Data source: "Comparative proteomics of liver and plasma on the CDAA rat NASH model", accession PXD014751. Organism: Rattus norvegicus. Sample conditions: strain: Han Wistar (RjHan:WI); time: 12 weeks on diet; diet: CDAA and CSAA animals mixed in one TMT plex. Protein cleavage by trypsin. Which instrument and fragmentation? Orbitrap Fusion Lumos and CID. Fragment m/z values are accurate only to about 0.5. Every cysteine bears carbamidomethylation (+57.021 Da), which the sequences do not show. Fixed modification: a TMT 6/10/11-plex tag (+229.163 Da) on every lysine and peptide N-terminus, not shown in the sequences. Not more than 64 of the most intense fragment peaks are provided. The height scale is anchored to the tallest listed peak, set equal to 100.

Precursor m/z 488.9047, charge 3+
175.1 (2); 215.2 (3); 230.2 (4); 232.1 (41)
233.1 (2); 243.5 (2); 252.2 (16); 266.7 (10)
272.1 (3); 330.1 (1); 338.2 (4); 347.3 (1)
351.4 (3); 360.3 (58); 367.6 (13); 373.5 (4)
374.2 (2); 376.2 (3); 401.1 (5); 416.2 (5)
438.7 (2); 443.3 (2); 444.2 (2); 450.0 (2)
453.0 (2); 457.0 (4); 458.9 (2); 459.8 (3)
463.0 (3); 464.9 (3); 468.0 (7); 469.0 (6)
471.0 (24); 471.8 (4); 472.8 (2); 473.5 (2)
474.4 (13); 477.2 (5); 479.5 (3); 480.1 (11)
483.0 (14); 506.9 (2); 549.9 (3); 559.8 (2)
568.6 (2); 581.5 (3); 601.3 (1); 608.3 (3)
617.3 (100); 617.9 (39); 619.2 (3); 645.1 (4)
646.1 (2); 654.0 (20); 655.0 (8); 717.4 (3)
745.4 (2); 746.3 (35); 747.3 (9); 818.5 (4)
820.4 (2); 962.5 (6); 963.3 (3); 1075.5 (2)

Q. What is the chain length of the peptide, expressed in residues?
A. The peptide has 10 residues.

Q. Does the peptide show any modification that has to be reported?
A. No, nothing to report.

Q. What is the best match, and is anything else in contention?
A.
- HTYDTDRDGR: 0.99

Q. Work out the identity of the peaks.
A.
y2	232.1
y4^2+	252.2
y6^2+	360.3
y9^2+	549.9
b4	746.3
b6	962.5
b7^2+	559.8
b8^2+	617.3
y2-NH3	215.2
precursor-H2O^3+	483.0
b4 M+1	747.3
b6 M+1	963.3